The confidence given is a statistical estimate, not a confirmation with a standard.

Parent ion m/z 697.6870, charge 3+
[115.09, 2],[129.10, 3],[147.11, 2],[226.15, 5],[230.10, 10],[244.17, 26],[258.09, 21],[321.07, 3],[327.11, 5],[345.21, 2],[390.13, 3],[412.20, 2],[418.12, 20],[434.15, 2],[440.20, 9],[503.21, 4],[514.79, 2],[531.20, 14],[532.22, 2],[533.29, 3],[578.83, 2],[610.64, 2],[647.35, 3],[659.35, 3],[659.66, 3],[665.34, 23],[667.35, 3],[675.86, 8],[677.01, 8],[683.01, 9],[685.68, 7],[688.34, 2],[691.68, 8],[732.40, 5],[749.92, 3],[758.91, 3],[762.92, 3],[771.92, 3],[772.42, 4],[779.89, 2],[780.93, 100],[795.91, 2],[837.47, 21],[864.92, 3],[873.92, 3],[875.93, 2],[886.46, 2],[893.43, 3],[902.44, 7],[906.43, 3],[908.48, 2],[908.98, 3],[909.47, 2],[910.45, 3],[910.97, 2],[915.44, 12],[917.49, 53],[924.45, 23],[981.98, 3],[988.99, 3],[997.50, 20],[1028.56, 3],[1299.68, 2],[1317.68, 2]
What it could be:
  PC[Carbamidomethyl]C[Carbamidomethyl]LPLGHQPRIESTTPK | 99%
Modified residues: carbamidomethylation on C2 and carbamidomethylation on C3
Formula: C89H147N27O27S2
Calculated mass: 2090.0401 Da
Error: -0.5 ppm
Share of listed intensity explained: 82%
Backbone bonds with an ion: 13 of 17
Neutral mass: 2090.039 Da
Order not fixed by the main ion series: P10-E13, S14-T15
Fragment matches:
* 129.10 = y1-18
* 147.11 = y1
* 226.15 = y2-18
* 230.10 = a2
* 244.17 = y2
* 258.09 = b2
* 321.07 = C[Carbamidomethyl]C[Carbamidomethyl] internal
* 345.21 = y3
* 390.13 = a3
* 418.12 = b3
* 434.15 = C[Carbamidomethyl]C[Carbamidomethyl]L internal
* 503.21 = a4
* 514.79 = y9^2
* 531.20 = b4
* 533.29 = PLGHQ internal
* 578.83 = y10^2
* 647.35 = y11^2
* 665.34 = y17^3
* 667.35 = y12-17^2
* 675.86 = y12^2
* 691.68 = parent-18^3
* 732.40 = y13^2
* 771.92 = y14-18^2
* 772.42 = y14-17^2
* 779.89 = b13^2
* 780.93 = y14^2
* 837.47 = y15^2
* 864.92 = b15-18^2
* 873.92 = b15^2
* 908.48 = y16-18^2
* 908.98 = y16-17^2
* 915.44 = b16-18^2
* 917.49 = y16^2
* 924.45 = b16^2
* 988.99 = y17-17^2
* 997.50 = y17^2
* 1028.56 = y9

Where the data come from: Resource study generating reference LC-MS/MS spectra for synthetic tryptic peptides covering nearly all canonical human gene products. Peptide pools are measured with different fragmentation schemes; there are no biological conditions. Conditions of this sample: run type: standard. The spectra were recorded with HCD fragmentation. The peptides are synthetic standards.